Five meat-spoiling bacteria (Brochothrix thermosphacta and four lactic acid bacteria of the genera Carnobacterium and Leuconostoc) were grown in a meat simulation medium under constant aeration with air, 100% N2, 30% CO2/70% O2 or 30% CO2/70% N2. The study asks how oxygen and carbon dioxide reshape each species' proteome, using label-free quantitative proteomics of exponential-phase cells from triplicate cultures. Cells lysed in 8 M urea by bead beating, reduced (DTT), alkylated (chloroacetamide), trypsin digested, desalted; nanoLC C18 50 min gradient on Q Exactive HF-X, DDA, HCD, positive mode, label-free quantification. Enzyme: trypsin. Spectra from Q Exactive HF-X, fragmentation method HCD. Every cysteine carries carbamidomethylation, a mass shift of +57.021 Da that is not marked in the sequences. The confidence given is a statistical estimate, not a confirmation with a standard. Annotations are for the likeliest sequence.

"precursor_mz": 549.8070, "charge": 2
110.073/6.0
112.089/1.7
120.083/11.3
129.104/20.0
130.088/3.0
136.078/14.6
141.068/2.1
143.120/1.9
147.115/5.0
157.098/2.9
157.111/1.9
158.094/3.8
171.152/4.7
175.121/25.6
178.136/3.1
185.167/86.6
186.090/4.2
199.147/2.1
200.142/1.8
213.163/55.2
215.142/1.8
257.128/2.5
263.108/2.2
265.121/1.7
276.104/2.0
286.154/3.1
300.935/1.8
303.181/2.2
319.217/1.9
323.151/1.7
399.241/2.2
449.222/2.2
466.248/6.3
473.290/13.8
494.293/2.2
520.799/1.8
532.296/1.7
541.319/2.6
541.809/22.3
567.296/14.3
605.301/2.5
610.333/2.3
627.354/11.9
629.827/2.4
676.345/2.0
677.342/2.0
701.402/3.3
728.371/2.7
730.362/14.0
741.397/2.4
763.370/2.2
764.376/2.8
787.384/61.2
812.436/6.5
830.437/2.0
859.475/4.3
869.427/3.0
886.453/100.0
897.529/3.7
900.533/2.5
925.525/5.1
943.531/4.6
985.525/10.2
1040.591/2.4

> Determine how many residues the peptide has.
Number of residues: 9.

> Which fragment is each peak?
{"y1 +R": 175.121, "y2 +Q": 303.181, "y3 +Y": 466.248, "y4 +T": 567.296, "y5 +Y": 730.362, "y6 +G": 787.384, "y7 +V": 886.453, "y8 +V": 985.525, "b2 +IV": 213.163, "y1-H2O": 157.111, "y1-NH3": 158.094, "y2-NH3": 286.154, "y3-NH3": 449.222, "y7-NH3": 869.427, "a2": 185.167, "internal-VG-CO": 129.104, "internal-VG": 157.098, "internal-VV-CO": 171.152, "internal-VV": 199.147, "internal-YT": 265.121, "immonium R-NH3": 112.089, "immonium Y": 136.078}

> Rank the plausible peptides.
{"IVVGYTYQR": "secure"}
Another precursor seems to contribute: RLELDNAIR (2+), giving b3 399.241, y4 473.290, b5 627.354, y6 701.402, b6 741.397, b7 812.436, b8 925.525, y8 943.531